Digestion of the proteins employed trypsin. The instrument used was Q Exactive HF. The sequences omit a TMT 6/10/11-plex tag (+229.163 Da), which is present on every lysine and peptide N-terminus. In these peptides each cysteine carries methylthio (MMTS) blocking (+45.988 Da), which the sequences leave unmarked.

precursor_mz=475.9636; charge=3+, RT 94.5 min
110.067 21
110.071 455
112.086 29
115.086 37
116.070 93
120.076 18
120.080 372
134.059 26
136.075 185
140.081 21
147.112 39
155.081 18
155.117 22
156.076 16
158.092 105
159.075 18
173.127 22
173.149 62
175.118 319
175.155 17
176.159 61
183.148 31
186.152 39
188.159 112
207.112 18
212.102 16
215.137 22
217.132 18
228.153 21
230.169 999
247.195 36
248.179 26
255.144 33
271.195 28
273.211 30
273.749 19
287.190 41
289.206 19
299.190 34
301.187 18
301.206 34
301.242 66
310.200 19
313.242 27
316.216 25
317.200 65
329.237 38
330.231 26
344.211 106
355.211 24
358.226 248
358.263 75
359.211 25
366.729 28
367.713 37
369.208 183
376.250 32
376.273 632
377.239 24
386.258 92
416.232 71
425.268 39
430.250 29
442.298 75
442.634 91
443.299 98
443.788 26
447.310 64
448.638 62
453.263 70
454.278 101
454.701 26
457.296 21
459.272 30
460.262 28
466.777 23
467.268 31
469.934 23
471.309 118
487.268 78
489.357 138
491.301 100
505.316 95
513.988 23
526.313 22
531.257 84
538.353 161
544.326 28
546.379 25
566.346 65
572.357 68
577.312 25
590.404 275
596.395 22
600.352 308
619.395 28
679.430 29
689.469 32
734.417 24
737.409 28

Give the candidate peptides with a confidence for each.
QLEHVTIK
Reliability: very high, 99%

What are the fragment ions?
* 110.07 = H immonium
* 230.17 = cleaved tag
* 287.19 = y3-17^2
* 330.23 = a1
* 358.23 = b1
* 358.26 = y1-18
* 369.21 = b4^2
* 376.27 = y1
* 454.28 = b2-17
* 460.26 = b6-18^2
* 471.31 = b2
* 489.36 = y2
* 526.31 = y7-17^2
* 572.36 = a3
* 590.40 = y3
* 600.35 = b3
* 689.47 = y4
* 737.41 = b4